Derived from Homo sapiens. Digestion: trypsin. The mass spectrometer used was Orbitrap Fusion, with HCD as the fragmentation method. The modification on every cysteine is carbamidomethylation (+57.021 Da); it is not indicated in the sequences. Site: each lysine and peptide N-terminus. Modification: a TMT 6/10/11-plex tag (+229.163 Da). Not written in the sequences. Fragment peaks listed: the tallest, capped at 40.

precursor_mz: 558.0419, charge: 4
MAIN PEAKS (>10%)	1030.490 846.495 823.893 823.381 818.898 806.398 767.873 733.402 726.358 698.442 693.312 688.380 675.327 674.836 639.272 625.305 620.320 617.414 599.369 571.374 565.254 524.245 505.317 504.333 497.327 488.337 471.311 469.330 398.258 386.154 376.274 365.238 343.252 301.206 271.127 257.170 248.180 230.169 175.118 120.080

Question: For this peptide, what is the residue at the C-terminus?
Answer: Residue: arginine (R).

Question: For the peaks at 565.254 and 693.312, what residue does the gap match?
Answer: They sit 128.058 apart, and that matches glutamine (Q) (residue mass 128.059).

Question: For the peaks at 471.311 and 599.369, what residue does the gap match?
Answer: Here the gap is 128.058, a match for glutamine (Q) with its residue mass of 128.059.

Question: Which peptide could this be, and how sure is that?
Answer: LQQVLQMESHIQSTSDR
P(correct): 99%
Other candidates: none

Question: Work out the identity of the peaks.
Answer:
175.118 y1
230.169 whole tag
343.252 b1
471.311 b2
565.254 y5
571.374 a3
599.369 b3
693.312 y6
698.442 b4
806.398 y7
1030.490 y9

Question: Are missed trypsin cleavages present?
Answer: Count: 0.

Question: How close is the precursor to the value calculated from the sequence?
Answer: Calculation gives m/z 558.0428, hence an error of -1.7 ppm.

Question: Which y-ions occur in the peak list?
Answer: y1, y5, y6, y7 and y9.

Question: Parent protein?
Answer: Importin subunit beta-1 (KPNB1, Q14974), residues 558 to 574.